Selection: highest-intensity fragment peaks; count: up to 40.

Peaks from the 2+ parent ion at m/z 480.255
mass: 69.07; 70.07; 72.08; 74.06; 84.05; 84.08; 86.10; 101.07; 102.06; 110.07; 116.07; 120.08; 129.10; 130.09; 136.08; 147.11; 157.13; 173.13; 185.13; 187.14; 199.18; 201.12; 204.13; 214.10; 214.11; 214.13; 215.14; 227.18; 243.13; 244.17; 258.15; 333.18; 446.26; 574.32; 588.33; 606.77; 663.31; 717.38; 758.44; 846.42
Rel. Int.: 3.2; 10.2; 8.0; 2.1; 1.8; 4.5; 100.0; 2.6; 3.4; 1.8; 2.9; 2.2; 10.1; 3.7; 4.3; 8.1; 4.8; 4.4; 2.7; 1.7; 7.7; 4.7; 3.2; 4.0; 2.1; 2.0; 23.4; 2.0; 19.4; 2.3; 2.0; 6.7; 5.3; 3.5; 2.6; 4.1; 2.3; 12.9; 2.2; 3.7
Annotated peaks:
m/z 84.05: imm. E-H2O
m/z 84.08: imm. K-NH3
m/z 86.10: imm. L/I
m/z 101.07: imm. Q
m/z 102.06: imm. E
m/z 129.10: y1-H2O
m/z 130.09: y1-NH3
m/z 147.11: y1
m/z 204.13: y2
m/z 215.14: a2
m/z 243.13: b2
m/z 333.18: y3
m/z 446.26: y4
m/z 574.32: y5
m/z 717.38: y6
m/z 846.42: y7
Likeliest peptide: IEE[Methyl]QLEGK
P(correct): 90%
Share of listed intensity explained: 71%; Backbone bonds with an ion: 7 of 7; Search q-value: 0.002; Source protein: phosphopyruvate hydratase (CNAG_03072, J9VGV0); Taxon: Cryptococcus neoformans; Precursor neutral mass: 958.495 Da

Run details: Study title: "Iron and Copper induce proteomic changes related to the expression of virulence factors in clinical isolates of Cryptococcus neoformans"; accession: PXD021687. organism=Cryptococcus neoformans VNI. Sample details: strain: clinical isolate 2807 (VNI); material: cytoplasmic protein extract of yeast cells; medium: minimal medium. Digestion enzyme: trypsin. The peptides were measured on Q Exactive HF.